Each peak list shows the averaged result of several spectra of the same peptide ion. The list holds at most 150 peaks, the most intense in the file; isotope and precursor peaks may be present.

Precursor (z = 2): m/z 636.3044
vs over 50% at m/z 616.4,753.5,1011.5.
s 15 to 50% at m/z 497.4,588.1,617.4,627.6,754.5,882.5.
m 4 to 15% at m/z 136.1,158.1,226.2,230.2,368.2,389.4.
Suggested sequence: LFEEHEAPGSR (good, 90%)
Chemical formula: C55H82N16O19 | Calculated mass: 1270.5942 Da | Share of listed intensity explained: 77% | Cleavages seen: 4 of 10
Fragment ions:
m/z 616.4: y6
m/z 753.5: y7
m/z 882.5: y8
m/z 1011.5: y9
m/z 158.1: y1-NH3
m/z 368.2: y7-H2O++
m/z 627.6: parent-H2O++
m/z 617.4: y6 isotope
m/z 754.5: y7 isotope

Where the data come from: The sample under study is from Zea mays. Which fragmentation method? HCD. Fragment masses are of low resolution, good to about 0.5 m/z.